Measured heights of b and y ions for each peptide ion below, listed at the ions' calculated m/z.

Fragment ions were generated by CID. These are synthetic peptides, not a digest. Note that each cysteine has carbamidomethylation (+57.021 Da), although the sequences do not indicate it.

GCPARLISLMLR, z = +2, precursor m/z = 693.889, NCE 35
218.059	4	b2
288.203	5	y2
315.112	1	b3
328.171	1	b6(2+)
386.149	4	b4
419.243	9	y3
423.267	3	y7(2+)
428.229	7	b8(2+)
484.771	4	b9(2+)
501.318	5	y8(2+)
532.328	8	y4
536.837	8	y9(2+)
542.250	25	b5
550.291	10	b10(2+)
585.363	36	y10(2+)
606.833	2	b11(2+)
619.360	33	y5
655.334	14	b6
665.378	100	y11(2+)
732.444	26	y6
768.419	20	b7
845.528	44	y7
855.451	7	b8
968.535	21	b9
1001.629	2	y8
1072.666	4	y9
1099.575	27	b10
1169.719	4	y10
1212.659	37	b11
1329.749	1	y11

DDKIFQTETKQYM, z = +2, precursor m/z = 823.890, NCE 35
313.122	8	y2
359.156	9	b3
400.186	1	y6(2+)
441.180	5	y3
472.240	27	b4
489.232	1	b8(2+)
569.275	9	y4
588.274	5	y9(2+)
603.804	2	b10(2+)
619.309	16	b5
667.833	38	b11(2+)
670.323	22	y5
708.863	19	y11(2+)
747.367	15	b6
749.365	100	b12(2+)
766.377	59	y12(2+)
799.365	11	y6
848.415	9	b7
900.413	23	y7
977.457	16	b8
1028.472	12	y8
1078.505	12	b9
1175.540	50	y9
1206.600	32	b10
1288.624	12	y10
1334.659	14	b11
1497.722	1	b12

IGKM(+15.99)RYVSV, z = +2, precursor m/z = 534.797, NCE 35
171.113	1	b2
205.118	13	y2
299.208	3	b3
304.187	1	y3
312.179	1	y5(2+)
383.207	4	b6(2+)
432.742	100	b7(2+)
446.243	12	b4
449.744	34	y7(2+)
467.250	13	y4
476.258	61	b8(2+)
478.255	42	y8(2+)
602.344	3	b5
623.351	7	y5
765.408	6	b6
770.387	17	y6
864.476	28	b7
898.482	1	y7
951.508	1	b8
955.503	3	y8

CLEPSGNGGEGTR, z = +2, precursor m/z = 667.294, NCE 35
274.122	18	b2
276.167	2	y2
288.640	1	y6(2+)
333.188	2	y3
403.165	49	b3
462.231	1	y4
466.215	6	y10(2+)
500.217	1	b4
519.252	2	y5
530.736	6	y11(2+)
576.274	4	y6
587.249	3	b5
587.278	3	y12(2+)
644.271	7	b6
690.317	3	y7
747.338	5	y8
758.314	3	b7
815.335	1	b8
834.370	3	y9
872.357	1	b9
931.423	100	y10
1001.399	1	b10
1058.421	2	b11
1060.465	17	y11
1159.468	1	b12
1173.549	1	y12

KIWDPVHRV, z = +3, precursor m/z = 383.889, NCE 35
118.086	1	y1
121.597	1	b2(2+)
206.127	7	y3(2+)
242.186	1	b2
255.661	1	y4(2+)
272.150	1	b4(2+)
274.187	3	y2
304.187	100	y5(2+)
320.676	2	b5(2+)
361.701	3	y6(2+)
370.211	1	b6(2+)
411.246	56	y3
428.266	1	b3
438.740	1	b7(2+)
454.741	19	y7(2+)
510.315	5	y4
511.283	34	y8(2+)
516.791	1	b8(2+)
543.293	34	b4
607.367	7	y5
640.345	6	b5
722.394	4	y6
739.414	1	b6
908.474	1	y7

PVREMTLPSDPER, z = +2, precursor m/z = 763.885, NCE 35
304.162	1	y2
353.230	1	b3
401.214	58	y3
407.209	1	y7(2+)
414.226	1	b7(2+)
457.733	1	y8(2+)
462.752	1	b8(2+)
482.272	1	b4
506.268	1	b9(2+)
516.241	1	y4
523.253	1	y9(2+)
563.782	1	b10(2+)
603.273	1	y5
612.308	1	b11(2+)
613.313	1	b5
665.825	1	y11(2+)
676.829	1	b12(2+)
700.326	6	y6
714.360	1	b6
715.359	2	y12(2+)
813.410	1	y7
827.444	4	b7
914.458	1	y8
924.497	1	b8
1011.529	1	b9
1045.498	2	y9
1126.556	100	b10
1174.541	2	y10
1223.609	1	b11
1330.642	1	y11
1352.651	4	b12
1429.710	1	y12

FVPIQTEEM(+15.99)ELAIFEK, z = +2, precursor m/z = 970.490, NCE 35
344.197	1	b3
423.224	8	y3
457.281	1	b4
536.308	3	y4
563.278	1	y9(2+)
585.340	1	b5
607.345	4	y5
627.800	1	y10(2+)
678.324	1	y11(2+)
686.387	1	b6
720.429	1	y6
742.353	3	y12(2+)
798.895	1	y13(2+)
815.430	4	b7
847.421	100	y14(2+)
849.472	4	y7
944.472	1	b8
996.507	1	y8
1091.508	1	b9
1125.550	4	y9
1220.550	1	b10
1254.592	2	y10
1333.634	1	b11
1355.640	7	y11
1404.672	2	b12
1483.698	4	y12
1517.756	6	b13
1596.783	1	y13
1664.824	1	b14
1693.835	2	y14
1792.904	1	y15
1793.867	1	b15

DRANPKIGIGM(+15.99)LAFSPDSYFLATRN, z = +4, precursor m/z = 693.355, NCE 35
228.126	3	b6(3+)
229.111	3	b4(2+)
231.127	1	y4(2+)
272.135	3	b2
287.669	3	y5(2+)
289.162	7	y2
322.522	1	b9(3+)
341.530	4	b10(3+)
343.172	2	b3
361.203	6	y6(2+)
390.210	27	y3
390.541	27	b11(3+)
398.227	3	b7(2+)
428.236	6	b12(3+)
451.915	21	b13(3+)
457.215	11	b4
461.247	42	y4
483.280	4	b9(2+)
486.251	6	y8(2+)
500.938	8	b14(3+)
511.791	2	b10(2+)
529.949	12	b15(3+)
554.268	4	b5
562.299	10	b16(3+)
574.331	29	y5
585.308	17	b11(2+)
592.291	17	y10(2+)
600.642	11	b17(3+)
629.652	14	b18(3+)
635.807	18	y11(2+)
641.850	18	b12(2+)
677.369	39	b13(2+)
682.363	16	b6
709.341	7	y12(2+)
721.399	30	y6
733.030	18	b20(3+)
744.859	4	y13(2+)
750.903	22	b14(2+)
770.724	96	b21(3+)
772.068	21	y21(3+)
794.403	60	b22(3+)
794.419	60	b15(2+)
795.447	100	b7
801.402	8	y14(2+)
828.086	61	b23(3+)
842.946	16	b16(2+)
852.469	5	b8
884.462	6	y7
900.459	20	b17(2+)
903.430	7	y16(2+)
943.975	21	b18(2+)
959.972	3	y17(2+)
965.553	4	b9
971.495	6	y8
988.483	2	y18(2+)
1022.574	1	b10
1025.507	60	b19(2+)
1086.521	1	y9
1099.041	33	b20(2+)
1155.583	3	b21(2+)
1157.599	2	y21(2+)
1169.609	1	b11
1183.574	3	y10
1191.102	3	b22(2+)
1214.620	1	y22(2+)
1241.625	2	b23(2+)
1270.606	1	y11
1282.694	1	b12
1353.731	1	b13
1417.675	1	y12

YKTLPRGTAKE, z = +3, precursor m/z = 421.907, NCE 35
138.581	1	y2(2+)
148.060	3	y1
174.100	1	y3(2+)
197.110	1	b3(2+)
224.624	1	y4(2+)
253.134	1	y5(2+)
253.652	1	b4(2+)
276.155	1	y2
292.166	14	b2
302.179	1	b5(2+)
331.185	2	y6(2+)
347.193	1	y3
379.711	13	y7(2+)
380.229	13	b6(2+)
393.213	1	b3
448.240	1	y4
459.264	1	b8(2+)
486.777	100	y9(2+)
494.782	4	b9(2+)
505.262	1	y5
506.297	1	b4
550.825	18	y10(2+)
558.830	15	b10(2+)
603.350	1	b5
661.363	1	y6
758.416	6	y7
759.451	2	b6
816.473	1	b7
871.500	1	y8
917.520	1	b8
972.547	1	y9
988.557	1	b9